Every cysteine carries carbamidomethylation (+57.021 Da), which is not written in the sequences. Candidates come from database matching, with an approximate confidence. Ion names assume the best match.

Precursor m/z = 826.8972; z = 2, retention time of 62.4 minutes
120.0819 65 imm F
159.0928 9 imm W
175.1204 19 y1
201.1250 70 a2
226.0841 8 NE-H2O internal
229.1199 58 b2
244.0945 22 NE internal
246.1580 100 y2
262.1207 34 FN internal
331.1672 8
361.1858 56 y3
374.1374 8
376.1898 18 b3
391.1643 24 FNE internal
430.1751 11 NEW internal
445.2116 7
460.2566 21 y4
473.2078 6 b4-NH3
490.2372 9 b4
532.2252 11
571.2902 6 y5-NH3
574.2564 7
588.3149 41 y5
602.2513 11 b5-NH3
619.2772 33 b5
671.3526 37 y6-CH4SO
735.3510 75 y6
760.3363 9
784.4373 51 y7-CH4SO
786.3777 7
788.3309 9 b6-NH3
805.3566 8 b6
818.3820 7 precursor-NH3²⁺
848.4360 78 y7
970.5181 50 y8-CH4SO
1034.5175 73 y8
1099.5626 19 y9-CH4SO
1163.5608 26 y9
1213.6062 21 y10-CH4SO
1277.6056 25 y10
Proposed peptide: DLFNEWLM[Oxidation]QVDAR
Estimated probability: 99%
Modified residues: oxidation on M8
Elemental formula: C73H109N19O23S
Explained intensity: 95%
Species: Homo sapiens
Precursor neutral mass: 1651.780 Da
Residues the ladder does not order: D1-L2

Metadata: In terms of species, the sample is from Homo sapiens. For digestion, trypsin was used. Fragmentation method: HCD.